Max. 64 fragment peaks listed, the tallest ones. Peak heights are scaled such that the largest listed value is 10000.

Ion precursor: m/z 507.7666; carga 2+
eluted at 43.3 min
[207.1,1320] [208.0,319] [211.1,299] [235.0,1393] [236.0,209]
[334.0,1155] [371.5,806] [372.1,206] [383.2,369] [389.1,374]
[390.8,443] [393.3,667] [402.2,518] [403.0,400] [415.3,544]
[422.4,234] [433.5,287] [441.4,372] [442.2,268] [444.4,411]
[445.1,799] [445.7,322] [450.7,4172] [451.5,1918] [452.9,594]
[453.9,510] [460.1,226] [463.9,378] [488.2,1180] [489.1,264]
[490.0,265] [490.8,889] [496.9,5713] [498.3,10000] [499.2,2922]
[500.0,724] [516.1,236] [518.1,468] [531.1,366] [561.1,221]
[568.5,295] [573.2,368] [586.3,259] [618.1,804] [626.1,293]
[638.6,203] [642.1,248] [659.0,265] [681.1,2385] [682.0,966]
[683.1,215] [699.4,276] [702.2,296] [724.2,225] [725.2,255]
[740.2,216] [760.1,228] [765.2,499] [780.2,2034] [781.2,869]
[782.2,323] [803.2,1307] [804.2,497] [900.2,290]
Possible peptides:
- SFVYETLR 90%
Mods: none; Calculated monoisotopic mass: 1013.5182 Da; Precursor mass error: +0.4 ppm; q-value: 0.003; Measured neutral mass: 1013.519 Da; Order not shown by the fragments: S1-F2, T6-R8
Ions assigned: 207.1 a2; 235.0 b2; 334.0 b3; 372.1 y3-NH3; 389.1 y3; 496.9 b4; 498.3 p-H2O++; 518.1 y4; 626.1 b5; 681.1 y5; 682.0 y5 isotope; 780.2 y6; 781.2 y6 isotope

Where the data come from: Digest: trypsin. Fragment ions were generated by CID. Fragments were measured at unit resolution, so match them within 0.5 m/z.